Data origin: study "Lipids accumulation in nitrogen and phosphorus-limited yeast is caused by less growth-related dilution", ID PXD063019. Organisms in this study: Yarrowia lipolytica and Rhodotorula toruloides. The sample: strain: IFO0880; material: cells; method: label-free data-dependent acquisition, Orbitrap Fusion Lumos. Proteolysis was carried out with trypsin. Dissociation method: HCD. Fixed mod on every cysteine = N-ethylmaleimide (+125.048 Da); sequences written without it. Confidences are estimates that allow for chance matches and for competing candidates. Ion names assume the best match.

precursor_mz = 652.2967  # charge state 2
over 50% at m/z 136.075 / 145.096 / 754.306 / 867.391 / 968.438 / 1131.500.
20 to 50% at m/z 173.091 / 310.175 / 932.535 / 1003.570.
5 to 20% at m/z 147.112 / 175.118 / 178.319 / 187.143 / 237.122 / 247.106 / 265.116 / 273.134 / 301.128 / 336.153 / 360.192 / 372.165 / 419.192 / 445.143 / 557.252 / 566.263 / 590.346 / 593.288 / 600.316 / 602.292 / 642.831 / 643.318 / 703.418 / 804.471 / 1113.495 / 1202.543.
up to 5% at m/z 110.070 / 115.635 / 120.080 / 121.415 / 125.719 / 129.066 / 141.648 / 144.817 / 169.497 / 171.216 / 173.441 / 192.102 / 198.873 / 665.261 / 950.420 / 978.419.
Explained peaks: 136.075 -> imm Y, 145.096 -> a2, 147.112 -> y1, 173.091 -> b2, 237.122 -> YT-CO internal, 247.106 -> YT-H2O internal, 265.116 -> YT internal, 310.175 -> y2, 336.153 -> b3, 419.192 -> b4-H2O, 557.252 -> y8-H2O++, 566.263 -> y8++, 754.306 -> y5, 867.391 -> y6, 950.420 -> y7-H2O, 968.438 -> y7, 1113.495 -> y8-H2O, 1131.500 -> y8, 1202.543 -> y9
Peptide call: TAYTITCDYK
ID confidence: 99%
Also possible: none
Modifications: only the fixed ones
Elemental formula: C58H86N12O20S
Calculated mass: 1302.5802 Da
Precursor mass error: -1.0 ppm
Share of listed intensity explained: 71%